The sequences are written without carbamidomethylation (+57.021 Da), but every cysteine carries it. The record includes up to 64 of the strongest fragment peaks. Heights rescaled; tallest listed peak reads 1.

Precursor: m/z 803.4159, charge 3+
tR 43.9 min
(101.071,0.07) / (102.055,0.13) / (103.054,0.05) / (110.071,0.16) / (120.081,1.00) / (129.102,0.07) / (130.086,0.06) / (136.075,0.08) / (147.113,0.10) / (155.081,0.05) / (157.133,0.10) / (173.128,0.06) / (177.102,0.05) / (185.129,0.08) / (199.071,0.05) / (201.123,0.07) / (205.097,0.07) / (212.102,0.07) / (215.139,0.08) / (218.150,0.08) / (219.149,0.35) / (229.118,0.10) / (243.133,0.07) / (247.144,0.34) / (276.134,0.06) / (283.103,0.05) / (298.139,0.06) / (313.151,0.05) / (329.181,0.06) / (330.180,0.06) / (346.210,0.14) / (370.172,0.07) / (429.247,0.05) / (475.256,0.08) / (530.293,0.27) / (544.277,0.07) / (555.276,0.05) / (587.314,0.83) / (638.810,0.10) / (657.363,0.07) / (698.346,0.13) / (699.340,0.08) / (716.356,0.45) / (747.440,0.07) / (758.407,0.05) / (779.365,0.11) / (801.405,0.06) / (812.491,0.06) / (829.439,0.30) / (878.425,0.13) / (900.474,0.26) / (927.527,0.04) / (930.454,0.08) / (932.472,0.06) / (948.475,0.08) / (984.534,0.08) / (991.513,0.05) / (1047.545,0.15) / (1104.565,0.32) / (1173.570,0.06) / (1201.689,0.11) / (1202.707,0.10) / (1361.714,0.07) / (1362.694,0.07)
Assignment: FVVESIGSEVGSLGFAIEGPSQAK
Estimated confidence: almost certain
Modifications: none; Monoisotopic mass: 2407.2271 Da; Precursor mass error: -0.5 ppm; Matched intensity: 77%; Backbone bonds with an ion: 13 of 23; Organism: Homo sapiens; Observed mass: 2407.226 Da; Order not fixed by the main ion series: F1-V2, S5-E9, S12-F15, P20-Q22
Peaks accounted for: imm Q = 101.071, imm E = 102.055, imm F = 120.081, y1-H2O = 129.102, y1-NH3 = 130.086, y1 = 147.113, int(GP) = 155.081, int(AI-CO) = 157.133, int(GF-CO) = 177.102, int(AI) = 185.129, y2-NH3 = 201.123, int(GF) = 205.097, int(IE-CO) = 215.139, y2 = 218.150, a2 = 219.149, int(VE) = 229.118, int(IE) = 243.133, b2 = 247.144, int(GFA) = 276.134, int(PSQ) = 313.151, y3-NH3 = 329.181, b3 = 346.210, int(GPSQ) = 370.172, b4 = 475.256, y5 = 530.293, b5-H2O = 544.277, y6 = 587.314, b6-H2O = 657.363, y7-H2O = 698.346, y7 = 716.356, b8-H2O = 801.405, y8 = 829.439, y9 = 900.474, b9-H2O = 930.454, b9 = 948.475, b10 = 1047.545, b11 = 1104.565, b12-H2O = 1173.570

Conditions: Organism of origin: Homo sapiens. Conditions of this sample: run type: fraction series; strain: MHCC97H; material: cells; health: hepatocellular carcinoma; method: Q Exactive, data-dependent LC-MS/MS. Fragmentation method: HCD.